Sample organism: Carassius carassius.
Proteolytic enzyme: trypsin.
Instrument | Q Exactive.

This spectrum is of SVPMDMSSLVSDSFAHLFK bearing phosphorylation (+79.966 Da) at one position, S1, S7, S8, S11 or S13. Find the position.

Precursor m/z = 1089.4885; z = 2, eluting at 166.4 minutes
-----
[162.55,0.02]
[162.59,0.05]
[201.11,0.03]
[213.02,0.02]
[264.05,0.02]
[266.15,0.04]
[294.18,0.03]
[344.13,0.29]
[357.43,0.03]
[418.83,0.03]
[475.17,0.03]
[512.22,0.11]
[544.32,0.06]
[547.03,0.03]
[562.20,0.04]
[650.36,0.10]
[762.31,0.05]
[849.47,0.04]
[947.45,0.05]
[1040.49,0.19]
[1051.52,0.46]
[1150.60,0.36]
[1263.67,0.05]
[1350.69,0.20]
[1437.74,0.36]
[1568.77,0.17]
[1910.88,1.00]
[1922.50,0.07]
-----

S1 carries the modification: S(ph)VPMDMSSLVSDSFAHLFK. y13 at 1437.74 and y14 at 1568.77 will fit S1 but will not fit S7. Judged by y12 at 1350.69, y13 at 1437.74 and y14 at 1568.77, the fit is to S1 and not to S8. S1, not S11, is consistent with y9 at 1051.52, y10 at 1150.60 and y13 at 1437.74.

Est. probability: 0.99
Peak labels:
- y9, 1051.52
- y10, 1150.60
- y13, 1437.74
- int PMD, 344.13
- y12, 1350.69
- parent-H3PO4++, 1040.49
- y14, 1568.77
- b5-H3PO4, 512.22
- y4, 544.32
- y11, 1263.67
- y8-NH3, 947.45
- b3-H3PO4, 266.15
- int PMDMS, 562.20
- y7, 849.47
- y2, 294.18